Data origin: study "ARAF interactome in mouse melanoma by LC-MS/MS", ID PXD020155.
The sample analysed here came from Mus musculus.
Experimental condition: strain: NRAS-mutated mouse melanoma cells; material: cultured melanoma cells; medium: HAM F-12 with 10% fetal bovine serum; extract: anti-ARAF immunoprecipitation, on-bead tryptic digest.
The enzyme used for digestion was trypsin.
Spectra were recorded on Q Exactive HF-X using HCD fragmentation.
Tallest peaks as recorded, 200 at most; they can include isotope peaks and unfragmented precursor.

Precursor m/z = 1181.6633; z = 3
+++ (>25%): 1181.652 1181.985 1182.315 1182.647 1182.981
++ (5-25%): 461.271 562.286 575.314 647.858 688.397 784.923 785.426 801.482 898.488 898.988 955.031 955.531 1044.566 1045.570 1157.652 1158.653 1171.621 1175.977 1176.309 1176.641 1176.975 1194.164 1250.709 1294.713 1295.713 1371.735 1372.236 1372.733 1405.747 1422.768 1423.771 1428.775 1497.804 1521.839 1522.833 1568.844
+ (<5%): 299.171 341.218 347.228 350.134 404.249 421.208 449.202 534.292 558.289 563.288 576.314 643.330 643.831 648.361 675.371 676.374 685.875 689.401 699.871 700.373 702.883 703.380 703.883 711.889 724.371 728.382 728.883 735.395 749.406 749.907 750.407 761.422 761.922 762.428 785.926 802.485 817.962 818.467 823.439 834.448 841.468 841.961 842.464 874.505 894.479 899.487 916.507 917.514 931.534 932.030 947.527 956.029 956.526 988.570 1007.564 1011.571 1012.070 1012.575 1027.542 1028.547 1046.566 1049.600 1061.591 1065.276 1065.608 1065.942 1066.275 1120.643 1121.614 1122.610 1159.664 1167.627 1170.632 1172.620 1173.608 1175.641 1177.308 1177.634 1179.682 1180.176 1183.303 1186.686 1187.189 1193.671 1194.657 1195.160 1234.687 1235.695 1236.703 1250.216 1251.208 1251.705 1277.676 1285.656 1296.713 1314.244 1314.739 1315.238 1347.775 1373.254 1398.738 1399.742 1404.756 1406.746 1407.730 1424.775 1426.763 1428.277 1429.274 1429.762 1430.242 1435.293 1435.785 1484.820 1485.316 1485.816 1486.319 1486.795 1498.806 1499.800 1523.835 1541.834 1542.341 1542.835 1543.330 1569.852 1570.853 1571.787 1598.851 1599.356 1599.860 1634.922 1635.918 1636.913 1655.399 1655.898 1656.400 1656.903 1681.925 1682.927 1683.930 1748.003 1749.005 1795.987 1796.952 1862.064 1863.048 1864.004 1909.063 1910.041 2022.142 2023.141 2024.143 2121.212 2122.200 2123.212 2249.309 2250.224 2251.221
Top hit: YADVIIPRGADNLVAINLIVQHIQDILNGGLSK - 0.99
Formula: C159H264N44O47
Matched intensity: 79%
Backbone bonds with an ion: 24 of 32
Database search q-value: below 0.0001
Protein: Uridine-cytidine kinase 2 (Uck2, Q99PM9)
Location: 203-235
Species: Mus musculus
Stretches of unproven order: Y1-D3, P7-D11, L31-K33
Matched peaks:
- 299.171: int AIN
- 341.218: int INL
- 347.228: y3
- 350.134: b3
- 404.249: y4
- 421.208: a4
- 449.202: b4
- 461.271: y5
- 534.292: a5
- 558.289: y6-NH3
- 562.286: b5
- 563.288: b5 isotope
- 575.314: y6
- 576.314: y6 isotope
- 643.330: b12++
- 643.831: b12++ isotope
- 647.858: y12++
- 648.361: y12++ isotope
- 675.371: b6
- 676.374: b6 isotope
- 688.397: y7
- 689.401: y7 isotope
- 699.871: b13++
- 700.373: b13++ isotope
- 702.883: y13-H2O++
- 703.380: y13-NH3++
- 703.883: y13-NH3++ isotope
- 711.889: y13++
- 749.406: b14++
- 749.907: b14++ isotope
- 750.407: b14++ 2nd isotope
- 761.422: y14++
- 761.922: y14++ isotope
- 762.428: y14++ 2nd isotope
- 784.923: b15++
- 785.426: b15++ isotope
- 785.926: b15++ 2nd isotope
- 801.482: y8
- 802.485: y8 isotope
- 817.962: y15++
- 818.467: y15++ isotope
- 841.468: b16++
- 874.505: y16++
- 898.488: b17++
- 898.988: b17++ isotope
- 899.487: b17++ 2nd isotope
- 916.507: y9
- 917.514: y9 isotope
- 931.534: y17++
- 932.030: y17++ isotope
- 955.031: b18++
- 955.531: b18++ isotope
- 956.029: b18++ 2nd isotope
- 956.526: b18++ 3rd isotope
- 1011.571: b19++
- 1012.070: b19++ isotope
- 1012.575: b19++ 2nd isotope
- 1027.542: y10-NH3
- 1028.547: y10-NH3 isotope
- 1044.566: y10
- 1045.570: y10 isotope
- 1046.566: y10 2nd isotope
- 1157.652: y11
- 1158.653: y11 isotope
- 1159.664: y11 2nd isotope
- 1175.977: parent-NH3+++
- 1176.309: parent-NH3+++ isotope
- 1176.641: parent-NH3+++ 2nd isotope
- 1176.975: parent-NH3+++ 3rd isotope
- 1181.652: parent+++
- 1181.985: parent+++ isotope
- 1182.315: parent+++ 2nd isotope
- 1182.647: parent+++ 3rd isotope
- 1186.686: y22++
- 1187.189: y22++ isotope
- 1193.671: b22++
- 1194.164: b22++ isotope
- 1194.657: b22++ 2nd isotope
- 1195.160: b22++ 3rd isotope
- 1250.216: b23++
- 1250.709: b23++ isotope
- 1251.208: b23++ 2nd isotope
- 1251.705: b23++ 3rd isotope
- 1277.676: y12-NH3
- 1285.656: b12
- 1294.713: y12
- 1295.713: y12 isotope
- 1296.713: y12 2nd isotope
- 1314.244: b24++
- 1314.739: b24++ isotope
- 1315.238: b24++ 2nd isotope
- 1398.738: b13
- 1399.742: b13 isotope
- 1404.756: y13-H2O
- 1405.747: y13-NH3
- 1406.746: y13-NH3 isotope
- 1422.768: y13
- 1423.771: y13 isotope
- 1424.775: y13 2nd isotope
- 1484.820: b27++
- 1485.316: b27++ isotope
- 1485.816: b27++ 2nd isotope
- 1486.319: b27++ 3rd isotope
- 1497.804: b14
- 1498.806: b14 isotope
- 1499.800: b14 2nd isotope
- 1521.839: y14
- 1522.833: y14 isotope
- 1523.835: y14 2nd isotope
- 1568.844: b15
- 1569.852: b15 isotope
- 1570.853: b15 2nd isotope
- 1634.922: y15
- 1635.918: y15 isotope
- 1636.913: y15 2nd isotope
- 1681.925: b16
- 1682.927: b16 isotope
- 1683.930: b16 2nd isotope
- 1748.003: y16
- 1749.005: y16 isotope
- 1862.064: y17
- 1909.063: b18
- 2022.142: b19
- 2023.141: b19 isotope
- 2024.143: b19 2nd isotope
- 2121.212: b20
- 2122.200: b20 isotope
- 2123.212: b20 2nd isotope